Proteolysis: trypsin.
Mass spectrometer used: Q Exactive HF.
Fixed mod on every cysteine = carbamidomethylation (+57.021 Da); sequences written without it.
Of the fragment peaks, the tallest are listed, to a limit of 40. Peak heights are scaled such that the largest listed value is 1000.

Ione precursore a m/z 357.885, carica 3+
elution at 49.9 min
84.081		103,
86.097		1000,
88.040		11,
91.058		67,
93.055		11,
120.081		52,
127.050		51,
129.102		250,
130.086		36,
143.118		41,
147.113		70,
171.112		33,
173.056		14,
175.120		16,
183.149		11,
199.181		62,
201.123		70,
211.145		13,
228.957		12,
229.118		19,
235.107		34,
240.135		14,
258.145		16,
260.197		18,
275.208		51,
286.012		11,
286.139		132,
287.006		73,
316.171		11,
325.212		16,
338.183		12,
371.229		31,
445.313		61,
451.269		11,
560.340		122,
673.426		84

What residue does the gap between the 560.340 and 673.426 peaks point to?
The gap is 113.086, which matches leucine or isoleucine (L/I), residue mass 113.084.

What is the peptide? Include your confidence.
IGDLIDGLKK - confident, 99%

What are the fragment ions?
84.081 -> immonium K-NH3; 86.097 -> immonium L/I; 88.040 -> immonium D; 129.102 -> y1-H2O; 130.086 -> y1-NH3; 143.118 -> a2; 147.113 -> y1; 171.112 -> b2; 173.056 -> internal GD; 201.123 -> internal DL-CO; 229.118 -> internal DL; 258.145 -> a3; 275.208 -> y2; 286.139 -> b3; 445.313 -> y4; 451.269 -> y8²⁺; 560.340 -> y5; 673.426 -> y6

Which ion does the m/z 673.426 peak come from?
m/z 673.426 is due to y6, that is, the last 6 residues (IDGLKK), charge 1+.

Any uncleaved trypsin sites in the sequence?
1, namely after K9.

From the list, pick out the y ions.
y1, y2, y4, y5, y6 and y8.